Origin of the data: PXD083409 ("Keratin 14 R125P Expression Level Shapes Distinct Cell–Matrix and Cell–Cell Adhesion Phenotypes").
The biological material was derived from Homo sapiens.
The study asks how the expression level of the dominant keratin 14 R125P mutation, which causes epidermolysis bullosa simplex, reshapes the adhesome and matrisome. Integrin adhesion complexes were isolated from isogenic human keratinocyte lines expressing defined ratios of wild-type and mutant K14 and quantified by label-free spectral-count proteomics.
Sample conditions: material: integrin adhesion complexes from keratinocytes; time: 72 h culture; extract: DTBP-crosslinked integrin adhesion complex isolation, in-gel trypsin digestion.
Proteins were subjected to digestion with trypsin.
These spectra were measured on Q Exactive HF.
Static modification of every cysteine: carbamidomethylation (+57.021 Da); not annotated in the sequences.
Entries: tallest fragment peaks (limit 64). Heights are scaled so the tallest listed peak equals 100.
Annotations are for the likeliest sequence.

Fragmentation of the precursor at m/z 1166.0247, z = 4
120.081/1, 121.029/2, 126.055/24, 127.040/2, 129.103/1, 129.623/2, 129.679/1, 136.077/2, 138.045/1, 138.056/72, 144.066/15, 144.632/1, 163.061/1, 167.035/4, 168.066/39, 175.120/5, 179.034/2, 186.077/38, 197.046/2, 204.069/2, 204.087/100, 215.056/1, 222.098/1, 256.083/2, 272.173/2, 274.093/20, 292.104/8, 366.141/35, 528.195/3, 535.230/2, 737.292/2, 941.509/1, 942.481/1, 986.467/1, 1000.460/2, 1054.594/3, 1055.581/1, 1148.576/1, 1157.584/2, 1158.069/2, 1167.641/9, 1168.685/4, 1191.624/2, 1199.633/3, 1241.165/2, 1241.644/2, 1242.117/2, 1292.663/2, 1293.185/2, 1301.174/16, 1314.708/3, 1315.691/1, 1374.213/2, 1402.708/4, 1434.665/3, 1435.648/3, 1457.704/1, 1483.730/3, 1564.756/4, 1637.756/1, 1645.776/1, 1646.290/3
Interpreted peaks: 138.056 [ox HexNAc fragment] | 144.066 [ox HexNAc fragment] | 168.066 [ox HexNAc-2H2O] | 175.120 [y1] | 186.077 [ox HexNAc-H2O] | 204.087 [ox HexNAc] | 274.093 [ox NeuAc-H2O] | 292.104 [ox NeuAc] | 366.141 [ox HexHexNAc] | 528.195 [ox Hex2HexNAc] | 535.230 [y4] | 737.292 [y6] | 941.509 [b8] | 1054.594 [b9] | 1199.633 [Y0^2] | 1301.174 [Y1^2] | 1402.708 [Y2^2] | 1483.730 [Y3^2] | 1564.756 [Y4^2] | 1645.776 [Y5^2] | 1646.290 [Y5^2 isotope]
Candidate: KIESINQQLLPLGNISDNMDR plus an N-glycan near 2263 Da; its composition is open
Conf.: highly likely, 90%
Observed mass: 4660.070 Da